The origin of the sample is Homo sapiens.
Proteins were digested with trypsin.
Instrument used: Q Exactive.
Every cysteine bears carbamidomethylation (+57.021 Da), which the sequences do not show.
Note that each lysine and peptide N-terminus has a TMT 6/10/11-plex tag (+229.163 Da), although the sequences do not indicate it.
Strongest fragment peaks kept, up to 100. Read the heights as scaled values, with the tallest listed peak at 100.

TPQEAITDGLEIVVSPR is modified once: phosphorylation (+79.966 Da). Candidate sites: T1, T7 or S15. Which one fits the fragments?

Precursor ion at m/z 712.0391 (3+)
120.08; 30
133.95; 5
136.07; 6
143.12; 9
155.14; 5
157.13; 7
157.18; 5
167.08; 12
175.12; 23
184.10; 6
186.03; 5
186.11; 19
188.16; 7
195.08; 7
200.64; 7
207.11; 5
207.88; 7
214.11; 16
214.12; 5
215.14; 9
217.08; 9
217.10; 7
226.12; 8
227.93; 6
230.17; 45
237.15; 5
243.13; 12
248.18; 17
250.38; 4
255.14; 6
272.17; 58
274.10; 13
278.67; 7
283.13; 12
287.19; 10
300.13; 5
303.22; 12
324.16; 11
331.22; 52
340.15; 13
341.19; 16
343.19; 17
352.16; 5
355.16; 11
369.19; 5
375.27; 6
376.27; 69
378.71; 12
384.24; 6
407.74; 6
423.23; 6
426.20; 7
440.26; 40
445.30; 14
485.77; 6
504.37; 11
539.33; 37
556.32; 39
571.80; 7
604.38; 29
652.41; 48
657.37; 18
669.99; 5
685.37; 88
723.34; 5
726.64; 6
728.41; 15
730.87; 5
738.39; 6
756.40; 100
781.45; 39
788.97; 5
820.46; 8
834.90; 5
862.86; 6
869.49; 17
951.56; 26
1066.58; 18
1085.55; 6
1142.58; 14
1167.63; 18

Looking at b8 at 1085.55 and b9 at 1142.58, the match is with S15, not with T7. On the basis of b1 at 331.22, b4 at 685.37 and b5 at 756.40, the site that fits is S15, not T1. Localized to S15: TPQEAITDGLEIVVS[Phospho]PR.

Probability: 99%
Peaks accounted for:
  175.12 y1
  272.17 y2
  331.22 b1
  556.32 b3
  685.37 b4
  756.40 b5
  869.49 b6
  1085.55 b8
  1142.58 b9
  255.14 y2-NH3
  341.19 y3-H3PO4
  440.26 y4-H3PO4
  539.33 y5-H3PO4
  652.41 y6-H3PO4
  781.45 y7-H3PO4
  951.56 y9-H3PO4
  1066.58 y10-H3PO4
  1167.63 y11-H3PO4
  738.39 b5-H2O
  303.22 a1
  657.37 a4
  728.41 a5
  215.14 int IT
  217.08 int TD
  226.12 int PQ
  243.13 int LE
  274.10 int TDG
  355.16 int PQE
  426.20 int PQEA
  230.17 intact tag